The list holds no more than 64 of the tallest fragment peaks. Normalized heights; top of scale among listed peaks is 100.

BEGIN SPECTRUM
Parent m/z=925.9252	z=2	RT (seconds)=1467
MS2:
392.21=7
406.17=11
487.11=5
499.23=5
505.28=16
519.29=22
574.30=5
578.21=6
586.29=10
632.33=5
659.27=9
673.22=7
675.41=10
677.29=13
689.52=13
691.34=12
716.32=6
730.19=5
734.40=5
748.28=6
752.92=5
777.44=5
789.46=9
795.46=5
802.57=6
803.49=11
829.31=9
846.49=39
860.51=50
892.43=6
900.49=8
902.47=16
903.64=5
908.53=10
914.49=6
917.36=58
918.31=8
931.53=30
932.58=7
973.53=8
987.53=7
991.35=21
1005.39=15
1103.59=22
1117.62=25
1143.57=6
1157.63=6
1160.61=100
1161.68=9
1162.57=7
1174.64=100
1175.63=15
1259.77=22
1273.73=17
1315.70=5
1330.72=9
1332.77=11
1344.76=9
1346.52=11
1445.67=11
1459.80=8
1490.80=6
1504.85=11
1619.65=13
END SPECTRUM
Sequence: SC[Carbamidomethyl]VC[Carbamidomethyl]AVGWAGNGILC[Propionamide]GR
Confidence: highly likely, 90%
Modified residues: carbamidomethylation on C2, carbamidomethylation on C4 and propionamide on C15 | Error: -1.5 ppm | Share of listed intensity explained: 58% | Cleavages seen: 14 of 16 | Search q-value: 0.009 | Stretches of unproven order: S1-C2, G16-R17
Peak labels: 1174.64 y11, 917.36 p-H2O++, 860.51 y8, 931.53 y9, 1117.62 y10, 519.29 y4, 991.35 b9, 1273.73 y12, 902.47 b8-H2O, 1175.63 y11 iso1, 677.29 b6, 1619.65 b15, 689.52 y6, 1504.85 y14, 406.17 y3, 1445.67 b14, 1332.77 b13, 803.49 y7, 659.27 b6-H2O, 1344.76 y13, 973.53 b9-H2O, 932.58 y9 iso1, 1162.57 b11, 914.49 y9-NH3, 1157.63 y11-NH3, 578.21 b5, 802.57 y15++, 716.32 b7-H2O, 892.43 a8, 1315.70 b13-NH3, 632.33 y5, 903.64 b8-H2O iso1, 734.40 b7, 752.92 y14++

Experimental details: Origin (species): Homo sapiens. Conditions of this sample: material: nucleus pulposus tissue; extract: total protein (RIPA and 2% SDS), SDS-PAGE pre-fractionated. Cleaved with trypsin. Instrument and fragmentation method: LTQ Orbitrap Velos, CID. The fragment scans are low resolution (about ±0.5 m/z).